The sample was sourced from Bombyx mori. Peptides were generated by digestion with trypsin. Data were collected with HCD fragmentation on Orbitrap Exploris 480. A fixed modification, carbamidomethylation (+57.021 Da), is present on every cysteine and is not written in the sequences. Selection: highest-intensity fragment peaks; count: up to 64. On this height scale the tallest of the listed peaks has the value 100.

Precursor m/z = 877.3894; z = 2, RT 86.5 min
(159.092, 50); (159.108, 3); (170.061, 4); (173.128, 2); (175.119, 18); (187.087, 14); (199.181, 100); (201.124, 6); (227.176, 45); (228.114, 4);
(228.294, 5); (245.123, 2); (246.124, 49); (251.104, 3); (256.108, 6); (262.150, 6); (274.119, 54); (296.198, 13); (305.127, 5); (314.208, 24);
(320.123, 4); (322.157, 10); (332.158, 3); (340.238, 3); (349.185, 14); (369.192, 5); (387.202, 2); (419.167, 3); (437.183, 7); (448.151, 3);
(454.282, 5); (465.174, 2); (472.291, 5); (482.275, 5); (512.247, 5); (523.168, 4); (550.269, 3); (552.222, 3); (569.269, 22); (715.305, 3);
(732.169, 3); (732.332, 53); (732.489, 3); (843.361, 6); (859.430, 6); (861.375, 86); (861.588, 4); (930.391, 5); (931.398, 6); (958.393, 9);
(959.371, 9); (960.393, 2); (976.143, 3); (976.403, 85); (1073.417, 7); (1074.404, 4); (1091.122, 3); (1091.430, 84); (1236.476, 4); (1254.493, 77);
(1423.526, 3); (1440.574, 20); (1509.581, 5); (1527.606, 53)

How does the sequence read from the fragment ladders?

The precursor ion at m/z 877.3894 carries charge 2+, so its neutral mass is 1752.764 Da.

We read the y series from the C-terminus, starting from water plus a proton (19.018):
y1 175.119: +156.101 = R
y2 262.150: +87.031 = S
y3 349.185: +87.035 = S
y4 512.247: +163.062 = Y
y5 569.269: +57.022 = G
y6 732.332: +163.063 = Y
y7 861.375: +129.043 = E
y8 976.403: +115.028 = possibly D
y9 1091.430: +115.027 = D
y10 1254.493: +163.063 = Y
y11 1440.574: +186.081 = W
y12 1527.606: +87.032 = S
The gap from the last y ion to the whole peptide (MH+) is 226.17, which corresponds to possibly L/I + L/I

With a proton (1.007) as the starting point, the b ladder from the N-terminus reads:
b2 227.176: +226.169 = possibly L/I + L/I
b3 314.208: +87.032 = S

Partial sequence: [gap 226.169]SWYD[gap 115.028]EYGYSSR.

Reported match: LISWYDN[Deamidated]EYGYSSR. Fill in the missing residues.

226.169 = LI (calculated 226.168)
115.028 = N[Deamidated] (calculated 115.027)
The peptide's calculated mass is 1752.763 Da.

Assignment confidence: 99%
Annotated peaks:
Imm-W: 159.092
int(IS-CO): 173.128
y1: 175.119
a2: 199.181
int(IS): 201.124
b2: 227.176
y2-NH3: 245.123
int(SW-CO): 246.124
int(YS): 251.104
int(SW-H2O): 256.108
y2: 262.150
int(SW): 274.119
b3-H2O: 296.198
b3: 314.208
y3-NH3: 332.158
y3: 349.185
int(ISW-H2O): 369.192
int(ISW): 387.202
int(SWY): 437.183
int(WYD): 465.174
b4-H2O: 482.275
y4: 512.247
int(YDN[Deamidated]E): 523.168
int(ISWY): 550.269
y5: 569.269
y6-NH3: 715.305
y6: 732.332
y7-H2O: 843.361
y7: 861.375
y8-H2O: 958.393
y8-NH3: 959.371
y8: 976.403
y9-H2O: 1073.417
y9-NH3: 1074.404
y9: 1091.430
y10-H2O: 1236.476
y10: 1254.493
y11: 1440.574
y12: 1527.606